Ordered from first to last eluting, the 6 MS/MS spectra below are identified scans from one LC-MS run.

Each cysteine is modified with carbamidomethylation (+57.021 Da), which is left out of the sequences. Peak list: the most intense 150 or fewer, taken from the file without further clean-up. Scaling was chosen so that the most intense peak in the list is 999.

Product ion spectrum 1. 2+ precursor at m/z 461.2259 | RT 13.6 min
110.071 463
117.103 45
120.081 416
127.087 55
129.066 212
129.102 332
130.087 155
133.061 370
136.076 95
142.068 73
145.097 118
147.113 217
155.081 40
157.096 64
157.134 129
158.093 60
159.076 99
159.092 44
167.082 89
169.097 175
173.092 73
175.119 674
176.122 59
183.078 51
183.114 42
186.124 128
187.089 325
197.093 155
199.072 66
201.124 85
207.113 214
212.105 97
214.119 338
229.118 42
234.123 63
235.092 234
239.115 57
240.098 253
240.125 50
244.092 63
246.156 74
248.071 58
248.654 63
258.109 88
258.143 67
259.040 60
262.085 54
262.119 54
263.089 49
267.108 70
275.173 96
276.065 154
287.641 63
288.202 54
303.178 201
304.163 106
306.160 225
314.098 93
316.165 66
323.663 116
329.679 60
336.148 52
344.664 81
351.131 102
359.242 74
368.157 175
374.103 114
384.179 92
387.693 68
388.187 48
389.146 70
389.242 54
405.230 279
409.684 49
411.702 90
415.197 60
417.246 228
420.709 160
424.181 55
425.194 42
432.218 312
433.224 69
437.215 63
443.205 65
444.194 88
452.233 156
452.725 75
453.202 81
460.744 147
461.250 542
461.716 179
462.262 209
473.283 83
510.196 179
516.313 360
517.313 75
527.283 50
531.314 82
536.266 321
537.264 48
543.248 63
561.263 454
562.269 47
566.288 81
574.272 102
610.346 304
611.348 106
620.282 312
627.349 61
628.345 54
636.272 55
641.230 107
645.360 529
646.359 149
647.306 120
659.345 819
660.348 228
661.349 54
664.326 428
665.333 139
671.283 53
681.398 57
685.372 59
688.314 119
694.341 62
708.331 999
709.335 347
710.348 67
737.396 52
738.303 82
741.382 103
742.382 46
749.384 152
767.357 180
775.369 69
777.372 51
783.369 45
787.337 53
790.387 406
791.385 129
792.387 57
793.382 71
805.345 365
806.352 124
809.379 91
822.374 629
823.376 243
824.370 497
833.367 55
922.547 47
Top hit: VNFEEQR
Confidence: high
PTMs: none; Elemental formula: C39H60N12O14; Cleavages seen: 6 of 6; Protein: Signal transducer and activator of transcription (Stat2, Q3UDU1); Observed mass: 920.437 Da
Peaks accounted for: 120.081 = imm. F, 158.093 = y1-17, 175.119 = y1, 176.122 = y1 M+1, 186.124 = a2, 197.093 = b2-17, 214.119 = b2, 303.178 = y2, 415.197 = y3-17, 432.218 = y3, 433.224 = y3 M+1, 543.248 = y4-18, 561.263 = y4, 562.269 = y4 M+1, 708.331 = y5, 709.335 = y5 M+1, 805.345 = y6-17, 806.352 = y6-17 M+1, 822.374 = y6, 823.376 = y6 M+1
Probable second peptide in the scan: HEAGDMMGGHAIR [z=3] - 267.108 = b2, 288.202 = y2, 359.242 = y3, 510.196 = b5, 610.346 = y6, 641.230 = b6, 741.382 = y7

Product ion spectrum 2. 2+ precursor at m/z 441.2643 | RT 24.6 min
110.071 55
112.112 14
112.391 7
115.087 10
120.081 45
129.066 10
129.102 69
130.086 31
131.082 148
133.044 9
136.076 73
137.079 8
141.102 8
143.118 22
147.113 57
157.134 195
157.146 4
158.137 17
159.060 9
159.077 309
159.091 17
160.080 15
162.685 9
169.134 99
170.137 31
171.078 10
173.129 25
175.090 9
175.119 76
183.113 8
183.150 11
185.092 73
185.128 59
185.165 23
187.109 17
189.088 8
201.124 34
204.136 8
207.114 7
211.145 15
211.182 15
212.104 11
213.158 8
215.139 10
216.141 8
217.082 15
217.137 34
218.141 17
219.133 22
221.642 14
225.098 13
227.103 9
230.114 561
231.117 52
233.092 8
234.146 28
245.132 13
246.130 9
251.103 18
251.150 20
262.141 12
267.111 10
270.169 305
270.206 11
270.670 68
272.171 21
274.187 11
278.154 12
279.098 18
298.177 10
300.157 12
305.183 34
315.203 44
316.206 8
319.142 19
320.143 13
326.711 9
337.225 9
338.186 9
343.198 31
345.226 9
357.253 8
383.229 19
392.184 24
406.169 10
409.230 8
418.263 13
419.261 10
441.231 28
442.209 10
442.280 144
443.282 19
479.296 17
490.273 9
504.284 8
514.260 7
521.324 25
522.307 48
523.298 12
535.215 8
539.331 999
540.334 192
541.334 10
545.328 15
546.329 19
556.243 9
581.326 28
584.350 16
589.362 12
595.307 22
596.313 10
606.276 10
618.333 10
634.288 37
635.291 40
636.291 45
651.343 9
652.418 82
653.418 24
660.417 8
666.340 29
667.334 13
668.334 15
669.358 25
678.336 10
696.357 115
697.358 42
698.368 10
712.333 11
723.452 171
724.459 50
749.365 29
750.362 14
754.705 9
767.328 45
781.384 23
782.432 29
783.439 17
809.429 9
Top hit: SAALPPAVR
Confidence: high
PTMs: none; Elemental formula: C39H68N12O11; Cleavages seen: 7 of 8; Protein: SEC24 homolog D, COPII coat complex component (Sec24d, Q6NXL1); Observed mass: 880.514 Da
Peaks accounted for: 131.082 = a2, 157.134 = int AL-28, 158.137 = int AL-28 M+1, 159.077 = b2, 160.080 = b2 M+1, 175.119 = y1, 183.150 = int LP-28, 185.128 = int AL, 211.145 = int LP, 212.104 = b3-18, 221.642 = y4^2, 230.114 = b3, 231.117 = b3 M+1, 270.169 = y5^2, 270.670 = y5^2 M+1, 274.187 = y2, 315.203 = a4, 316.206 = a4 M+1, 326.711 = y6^2, 343.198 = b4, 345.226 = y3, 522.307 = y5-17, 539.331 = y5, 540.334 = y5 M+1, 541.334 = y5 M+2, 652.418 = y6, 653.418 = y6 M+1, 723.452 = y7, 724.459 = y7 M+1

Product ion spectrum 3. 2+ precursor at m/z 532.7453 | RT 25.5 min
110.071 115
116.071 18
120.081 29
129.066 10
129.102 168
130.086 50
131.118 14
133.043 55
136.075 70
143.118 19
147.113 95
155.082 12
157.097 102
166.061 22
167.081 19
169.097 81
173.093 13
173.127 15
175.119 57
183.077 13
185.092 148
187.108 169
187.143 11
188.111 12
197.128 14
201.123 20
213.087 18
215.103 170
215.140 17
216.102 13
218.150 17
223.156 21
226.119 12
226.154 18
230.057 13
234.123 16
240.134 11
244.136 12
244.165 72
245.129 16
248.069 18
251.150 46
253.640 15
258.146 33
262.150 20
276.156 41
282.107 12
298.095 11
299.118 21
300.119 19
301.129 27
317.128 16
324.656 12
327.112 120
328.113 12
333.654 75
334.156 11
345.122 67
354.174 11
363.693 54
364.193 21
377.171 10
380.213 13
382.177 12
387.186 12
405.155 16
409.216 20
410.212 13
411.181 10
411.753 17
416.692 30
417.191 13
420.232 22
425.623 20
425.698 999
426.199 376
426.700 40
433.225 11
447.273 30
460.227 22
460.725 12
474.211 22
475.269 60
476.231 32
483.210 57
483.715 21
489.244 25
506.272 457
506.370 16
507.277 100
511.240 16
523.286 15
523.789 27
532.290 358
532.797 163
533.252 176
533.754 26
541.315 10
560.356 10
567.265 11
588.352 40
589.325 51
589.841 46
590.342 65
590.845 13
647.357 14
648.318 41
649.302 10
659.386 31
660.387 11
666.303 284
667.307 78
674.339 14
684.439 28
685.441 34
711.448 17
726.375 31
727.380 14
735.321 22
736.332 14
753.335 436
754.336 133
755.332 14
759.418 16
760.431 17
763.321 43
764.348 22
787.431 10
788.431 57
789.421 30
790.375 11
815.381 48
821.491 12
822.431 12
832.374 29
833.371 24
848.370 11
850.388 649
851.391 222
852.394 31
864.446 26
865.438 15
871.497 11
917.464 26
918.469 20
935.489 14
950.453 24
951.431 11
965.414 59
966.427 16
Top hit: VDPSCPFSR
Confidence: high
PTMs: only the fixed ones; Elemental formula: C45H69N13O15S; Cleavages seen: 8 of 8; Protein: Protein mono-ADP-ribosyltransferase PARP3 (Parp3, Q3ULW8); Observed mass: 1063.476 Da
Peaks accounted for: 120.081 = imm. F, 133.043 = imm. C(cam), 157.097 = int PS-28, 167.081 = int PS-18, 175.119 = y1, 185.092 = int PS, 187.108 = a2, 188.111 = a2 M+1, 213.087 = int DP, 215.103 = b2, 230.057 = int SC-18, 245.129 = y4-17^2, 248.069 = int SC, 253.640 = y4^2, 262.150 = y2, 282.107 = int DPS-18, 300.119 = int DPS, 327.112 = int PSC-18, 328.113 = int PSC-18 M+1, 333.654 = y5^2, 334.156 = y5^2 M+1, 345.122 = int PSC, 377.171 = y6^2, 409.216 = y3, 416.692 = y7-18^2, 417.191 = y7-18^2 M+1, 425.698 = y7^2, 426.199 = y7^2 M+1, 426.700 = y7^2 M+2, 474.211 = y8-18^2, 483.210 = y8^2, 483.715 = y8^2 M+1, 489.244 = y4-17, 506.272 = y4, 507.277 = y4 M+1, 666.303 = y5, 667.307 = y5 M+1, 735.321 = y6-18, 753.335 = y6, 754.336 = y6 M+1, 755.332 = y6 M+2, 832.374 = y7-18, 833.371 = y7-18 M+1, 850.388 = y7, 851.391 = y7 M+1, 852.394 = y7 M+2, 965.414 = y8

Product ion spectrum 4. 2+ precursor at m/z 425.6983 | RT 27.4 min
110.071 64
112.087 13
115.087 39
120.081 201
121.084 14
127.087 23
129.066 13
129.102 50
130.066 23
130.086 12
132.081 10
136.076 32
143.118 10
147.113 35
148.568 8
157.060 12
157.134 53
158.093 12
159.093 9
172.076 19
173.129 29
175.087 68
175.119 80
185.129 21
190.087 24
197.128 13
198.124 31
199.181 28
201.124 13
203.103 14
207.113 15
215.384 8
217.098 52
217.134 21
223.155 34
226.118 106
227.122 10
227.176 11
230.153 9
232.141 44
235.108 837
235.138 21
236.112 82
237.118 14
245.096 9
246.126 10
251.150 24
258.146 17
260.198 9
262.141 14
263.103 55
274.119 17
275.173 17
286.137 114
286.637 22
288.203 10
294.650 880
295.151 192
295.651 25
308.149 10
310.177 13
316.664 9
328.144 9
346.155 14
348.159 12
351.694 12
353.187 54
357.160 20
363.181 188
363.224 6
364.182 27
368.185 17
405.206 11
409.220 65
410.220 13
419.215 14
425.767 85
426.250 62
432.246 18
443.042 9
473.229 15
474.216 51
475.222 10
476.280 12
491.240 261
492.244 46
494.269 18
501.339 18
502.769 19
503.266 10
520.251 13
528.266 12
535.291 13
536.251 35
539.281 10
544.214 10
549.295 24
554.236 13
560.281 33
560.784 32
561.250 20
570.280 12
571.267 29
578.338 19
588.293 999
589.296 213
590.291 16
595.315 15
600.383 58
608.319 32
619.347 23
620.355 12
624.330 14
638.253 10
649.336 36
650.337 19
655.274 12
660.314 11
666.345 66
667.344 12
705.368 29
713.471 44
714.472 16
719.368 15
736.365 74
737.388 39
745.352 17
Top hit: DFPQMGR
Confidence: high
PTMs: none; Elemental formula: C36H55N11O11S; Cleavages seen: 6 of 6; Observed mass: 849.382 Da
Peaks accounted for: 112.087 = imm. R-17, 120.081 = imm. F, 121.084 = imm. F M+1, 158.093 = y1-17, 175.119 = y1, 198.124 = int PQ-28, 226.118 = int PQ, 227.122 = int PQ M+1, 232.141 = y2, 235.108 = a2, 236.112 = a2 M+1, 245.096 = b2-18, 246.126 = y4^2, 263.103 = b2, 286.137 = y5-17^2, 286.637 = y5-17^2 M+1, 294.650 = y5^2, 295.151 = y5^2 M+1, 295.651 = y5^2 M+2, 346.155 = y3-17, 357.160 = int PQM, 363.181 = y3, 364.182 = y3 M+1, 368.185 = y6^2, 473.229 = y4-18, 474.216 = y4-17, 475.222 = y4-17 M+1, 491.240 = y4, 492.244 = y4 M+1, 571.267 = y5-17, 588.293 = y5, 589.296 = y5 M+1

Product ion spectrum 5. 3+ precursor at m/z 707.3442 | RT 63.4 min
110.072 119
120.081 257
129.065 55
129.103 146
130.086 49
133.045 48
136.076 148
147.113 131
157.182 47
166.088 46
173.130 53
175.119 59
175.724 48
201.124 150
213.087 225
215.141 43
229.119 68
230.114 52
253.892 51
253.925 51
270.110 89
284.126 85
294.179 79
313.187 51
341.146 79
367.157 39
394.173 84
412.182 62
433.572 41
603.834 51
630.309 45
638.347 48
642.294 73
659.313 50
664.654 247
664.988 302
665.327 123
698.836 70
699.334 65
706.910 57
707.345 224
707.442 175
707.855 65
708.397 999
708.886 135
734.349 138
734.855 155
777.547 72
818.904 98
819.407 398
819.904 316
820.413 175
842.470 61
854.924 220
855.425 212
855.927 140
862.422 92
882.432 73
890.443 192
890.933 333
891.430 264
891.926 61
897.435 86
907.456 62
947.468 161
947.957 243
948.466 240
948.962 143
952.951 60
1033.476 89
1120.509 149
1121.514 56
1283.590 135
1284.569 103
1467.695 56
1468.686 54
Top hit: AGPDAAGIALYSHEDVCVFK
Confidence: high
PTMs: only the fixed ones; Elemental formula: C94H142N24O30S; Cleavages seen: 12 of 19; Protein: Histone-arginine methyltransferase CARM1 (Carm1, Q9WVG6); Observed mass: 2119.011 Da
Peaks accounted for: 110.072 = imm. H, 120.081 = imm. F, 129.065 = b2, 129.103 = y1-18, 130.086 = y1-17, 136.076 = imm. Y, 147.113 = y1, 213.087 = int PD, 270.110 = int GPD, 284.126 = int PDA, 294.179 = y2, 313.187 = int AAGI, 341.146 = b4, 394.173 = b5-18, 412.182 = b5, 642.294 = y10^2, 664.654 = y18^3, 664.988 = y18^3 M+1, 665.327 = y18^3 M+2, 698.836 = y11^2, 699.334 = y11^2 M+1, 707.345 = parent^3, 734.349 = y12^2, 734.855 = y12^2 M+1, 819.407 = y14^2, 819.904 = y14^2 M+1, 820.413 = y14^2 M+2, 854.924 = y15^2, 855.425 = y15^2 M+1, 855.927 = y15^2 M+2, 890.443 = y16^2, 947.957 = y17^2, 948.466 = y17^2 M+1, 948.962 = y17^2 M+2, 1033.476 = y8, 1120.509 = y9, 1121.514 = y9 M+1, 1283.590 = y10, 1467.695 = y12, 1468.686 = y12 M+1

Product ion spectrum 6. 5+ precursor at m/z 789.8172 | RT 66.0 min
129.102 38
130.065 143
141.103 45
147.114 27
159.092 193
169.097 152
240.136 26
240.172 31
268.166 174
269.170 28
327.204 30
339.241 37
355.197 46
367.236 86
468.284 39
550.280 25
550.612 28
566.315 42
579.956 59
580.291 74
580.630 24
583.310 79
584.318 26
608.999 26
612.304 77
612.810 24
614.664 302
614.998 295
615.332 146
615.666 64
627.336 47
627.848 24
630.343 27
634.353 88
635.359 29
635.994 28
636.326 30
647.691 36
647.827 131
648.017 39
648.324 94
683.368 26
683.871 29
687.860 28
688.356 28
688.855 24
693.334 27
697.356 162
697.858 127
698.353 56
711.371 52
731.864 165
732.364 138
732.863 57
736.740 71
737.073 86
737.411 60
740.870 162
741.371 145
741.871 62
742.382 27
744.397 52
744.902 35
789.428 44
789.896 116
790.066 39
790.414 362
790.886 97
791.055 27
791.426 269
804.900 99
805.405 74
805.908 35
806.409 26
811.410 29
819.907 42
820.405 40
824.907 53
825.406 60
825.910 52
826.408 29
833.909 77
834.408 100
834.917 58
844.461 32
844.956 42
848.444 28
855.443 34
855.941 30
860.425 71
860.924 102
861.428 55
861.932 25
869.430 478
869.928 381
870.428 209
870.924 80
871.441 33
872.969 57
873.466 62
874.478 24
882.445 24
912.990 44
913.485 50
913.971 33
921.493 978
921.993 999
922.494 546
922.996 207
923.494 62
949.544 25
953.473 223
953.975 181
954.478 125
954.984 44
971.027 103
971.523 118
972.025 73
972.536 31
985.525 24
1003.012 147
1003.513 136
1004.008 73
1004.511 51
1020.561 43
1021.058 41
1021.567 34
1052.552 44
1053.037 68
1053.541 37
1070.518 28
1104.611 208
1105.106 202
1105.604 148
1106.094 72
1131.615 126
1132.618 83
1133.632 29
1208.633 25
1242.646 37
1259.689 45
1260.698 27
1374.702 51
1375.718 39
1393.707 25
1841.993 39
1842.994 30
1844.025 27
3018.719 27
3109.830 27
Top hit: KINNAHTIGCNAVSWAPAVVPGSLIDQPSGQKPNYIK
Confidence: high
PTMs: only the fixed ones; Elemental formula: C175H278N50O52S; Cleavages seen: 18 of 36; Protein: Protein SEC13 homolog (Sec13, Q9D1M0); Observed mass: 3944.050 Da
Peaks accounted for: 129.102 = y1-18, 141.103 = int AP-28, 147.114 = y1, 159.092 = imm. W, 169.097 = int AP, 240.136 = int APA, 268.166 = int PAV, 269.170 = int PAV M+1, 355.197 = int PGSL, 367.236 = int PAVV, 468.284 = int PGSLI, 566.315 = y10^2, 579.956 = b16^3, 580.291 = b16^3 M+1, 580.630 = b16^3 M+2, 583.310 = int PGSLID, 584.318 = int PGSLID M+1, 612.304 = b11^2, 612.810 = b11^2 M+1, 614.664 = y17^3, 614.998 = y17^3 M+1, 615.332 = y17^3 M+2, 615.666 = y17^3 M+3, 630.343 = y11^2, 634.353 = y5, 635.359 = y5 M+1, 635.994 = b18^3, 636.326 = b18^3 M+1, 647.691 = y18^3, 647.827 = b12^2, 648.324 = b12^2 M+1, 687.860 = y12^2, 688.356 = y12^2 M+1, 688.855 = y12^2 M+2, 697.356 = b13^2, 697.858 = b13^2 M+1, 698.353 = b13^2 M+2, 731.864 = b14-18^2, 732.364 = b14-18^2 M+1, 732.863 = b14-18^2 M+2, 736.740 = y21^3, 737.073 = y21^3 M+1, 737.411 = y21^3 M+2, 740.870 = b14^2, 741.371 = b14^2 M+1, 741.871 = b14^2 M+2, 744.397 = y13^2, 744.902 = y13^2 M+1, 824.907 = b15-18^2, 825.406 = b15-17^2, 825.910 = b15-17^2 M+1, 826.408 = b15-17^2 M+2, 833.909 = b15^2, 834.408 = b15^2 M+1, 844.461 = y15^2, 844.956 = y15^2 M+1, 860.425 = b16-18^2, 860.924 = b16-17^2, 861.428 = b16-17^2 M+1, 861.932 = b16-17^2 M+2, 869.430 = b16^2, 869.928 = b16^2 M+1, 870.428 = b16^2 M+2, 870.924 = b16^2 M+3, 872.969 = y16^2, 873.466 = y16^2 M+1, 912.990 = y17-17^2, 913.485 = y17-17^2 M+1, 921.493 = y17^2, 921.993 = y17^2 M+1, 922.494 = y17^2 M+2, 922.996 = y17^2 M+3, 949.544 = b9, 953.473 = b18^2, 953.975 = b18^2 M+1, 954.478 = b18^2 M+2, 954.984 = b18^2 M+3, 971.027 = y18^2, 971.523 = y18^2 M+1, 972.025 = y18^2 M+2, 1003.012 = b19^2, 1003.513 = b19^2 M+1, 1004.008 = b19^2 M+2, 1004.511 = b19^2 M+3, 1020.561 = y19^2, 1021.058 = y19^2 M+1, 1021.567 = y19^2 M+2, 1052.552 = b20^2, 1104.611 = y21^2, 1105.106 = y21^2 M+1, 1105.604 = y21^2 M+2, 1131.615 = y10, 1132.618 = y10 M+1, 1242.646 = y11-17, 1259.689 = y11, 1260.698 = y11 M+1, 1374.702 = y12, 1393.707 = b13, 1841.993 = y17, 1842.994 = y17 M+1

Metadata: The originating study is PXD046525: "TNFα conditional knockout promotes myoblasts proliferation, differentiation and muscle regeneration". Sample origin: Mus musculus. Experimental condition: material: primary myoblasts; genotype: floxed control (Tnf flox); time: 2 days differentiation; extract: cytoplasmic protein fraction. Proteins were cut into peptides with trypsin. Acquisition details: instrument Orbitrap Exploris 480, fragmentation HCD.